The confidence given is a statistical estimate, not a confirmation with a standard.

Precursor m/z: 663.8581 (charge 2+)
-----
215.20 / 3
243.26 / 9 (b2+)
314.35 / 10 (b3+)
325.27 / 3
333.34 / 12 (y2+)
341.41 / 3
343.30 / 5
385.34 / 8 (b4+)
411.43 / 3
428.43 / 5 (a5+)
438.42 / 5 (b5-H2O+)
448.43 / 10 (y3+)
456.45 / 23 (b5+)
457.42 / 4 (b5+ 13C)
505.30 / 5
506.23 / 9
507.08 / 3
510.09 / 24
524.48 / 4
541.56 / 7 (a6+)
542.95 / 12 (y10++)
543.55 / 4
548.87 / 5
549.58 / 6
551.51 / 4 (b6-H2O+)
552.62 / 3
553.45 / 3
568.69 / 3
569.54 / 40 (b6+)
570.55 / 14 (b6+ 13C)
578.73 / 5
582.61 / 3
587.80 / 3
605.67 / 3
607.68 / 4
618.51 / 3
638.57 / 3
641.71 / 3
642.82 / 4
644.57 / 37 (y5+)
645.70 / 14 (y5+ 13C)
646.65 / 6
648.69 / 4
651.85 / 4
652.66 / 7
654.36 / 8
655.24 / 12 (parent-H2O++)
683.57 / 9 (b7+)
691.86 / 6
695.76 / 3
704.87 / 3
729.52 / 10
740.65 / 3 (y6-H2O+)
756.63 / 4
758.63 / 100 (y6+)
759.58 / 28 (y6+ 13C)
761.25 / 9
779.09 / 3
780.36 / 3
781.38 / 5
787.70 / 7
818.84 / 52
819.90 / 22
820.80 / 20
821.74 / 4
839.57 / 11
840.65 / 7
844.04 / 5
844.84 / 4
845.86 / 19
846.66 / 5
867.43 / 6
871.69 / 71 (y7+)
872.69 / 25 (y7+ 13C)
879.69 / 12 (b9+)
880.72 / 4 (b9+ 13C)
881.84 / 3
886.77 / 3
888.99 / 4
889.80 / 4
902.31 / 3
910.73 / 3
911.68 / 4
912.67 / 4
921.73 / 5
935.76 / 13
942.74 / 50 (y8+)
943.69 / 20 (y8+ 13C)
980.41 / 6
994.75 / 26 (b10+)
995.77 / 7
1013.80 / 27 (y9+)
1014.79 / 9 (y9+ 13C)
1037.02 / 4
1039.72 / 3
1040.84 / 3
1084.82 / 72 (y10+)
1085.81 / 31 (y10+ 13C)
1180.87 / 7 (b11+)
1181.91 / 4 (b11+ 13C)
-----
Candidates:
- IEAAAINPVDWK (prob. 0.99)
Molecular formula: C61H95N15O18 | Precursor error: +2.8 ppm | Matched intensity: 63% | Bond coverage: 9 of 11 | Neutral mass: 1325.702 Da | Residues whose order the peaks leave open: I1-E2, P8-V9

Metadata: The sample is from Selaginella moellendorffii. The peptides come from proteins digested with trypsin. Instrument used: Orbitrap Fusion Lumos. Low-resolution MS/MS; allow 0.5 m/z on fragment masses.